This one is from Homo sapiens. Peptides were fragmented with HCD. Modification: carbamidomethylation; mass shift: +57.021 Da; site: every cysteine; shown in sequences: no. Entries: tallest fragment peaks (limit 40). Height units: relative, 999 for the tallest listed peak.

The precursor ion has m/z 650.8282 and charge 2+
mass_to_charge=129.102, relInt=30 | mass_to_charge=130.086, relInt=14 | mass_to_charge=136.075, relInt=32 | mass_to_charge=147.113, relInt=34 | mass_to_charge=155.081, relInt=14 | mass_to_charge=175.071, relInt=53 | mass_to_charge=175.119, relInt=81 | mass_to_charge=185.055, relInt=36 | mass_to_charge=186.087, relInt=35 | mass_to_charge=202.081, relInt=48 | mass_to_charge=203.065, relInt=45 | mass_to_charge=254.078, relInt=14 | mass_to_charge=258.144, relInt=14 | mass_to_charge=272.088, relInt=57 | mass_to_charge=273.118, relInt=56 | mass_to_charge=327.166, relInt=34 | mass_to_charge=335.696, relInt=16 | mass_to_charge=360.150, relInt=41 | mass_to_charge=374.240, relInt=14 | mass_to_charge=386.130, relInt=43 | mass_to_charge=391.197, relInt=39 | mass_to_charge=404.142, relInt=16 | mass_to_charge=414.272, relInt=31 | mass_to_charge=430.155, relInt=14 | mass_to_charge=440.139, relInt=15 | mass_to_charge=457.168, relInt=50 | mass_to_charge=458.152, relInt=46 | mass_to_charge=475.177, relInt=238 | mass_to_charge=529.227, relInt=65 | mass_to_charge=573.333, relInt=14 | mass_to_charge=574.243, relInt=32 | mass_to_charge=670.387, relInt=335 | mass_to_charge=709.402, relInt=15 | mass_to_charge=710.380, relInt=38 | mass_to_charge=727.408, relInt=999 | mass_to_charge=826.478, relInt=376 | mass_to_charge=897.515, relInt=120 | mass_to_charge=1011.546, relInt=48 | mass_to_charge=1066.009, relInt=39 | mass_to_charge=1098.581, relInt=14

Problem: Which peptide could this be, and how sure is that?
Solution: DSSNAVGPPTTVR
How sure: very strong

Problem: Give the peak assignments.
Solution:
int(GP) 155.081
a2 175.071
y1 175.119
b2-H2O 185.055
int(NA) 186.087
int(SN) 202.081
b2 203.065
b3-H2O 272.088
int(SNA) 273.118
y6++ 335.696
int(SSNA) 360.150
b4-H2O 386.130
b4 404.142
b5-H2O 457.168
b5-NH3 458.152
b5 475.177
y5 573.333
b6 574.243
y6 670.387
y7-H2O 709.402
y7-NH3 710.380
y7 727.408
y8 826.478
y9 897.515
y10 1011.546
y11 1098.581

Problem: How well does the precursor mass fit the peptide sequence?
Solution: From the calculated m/z, 650.8282, an error of 0.0 ppm follows.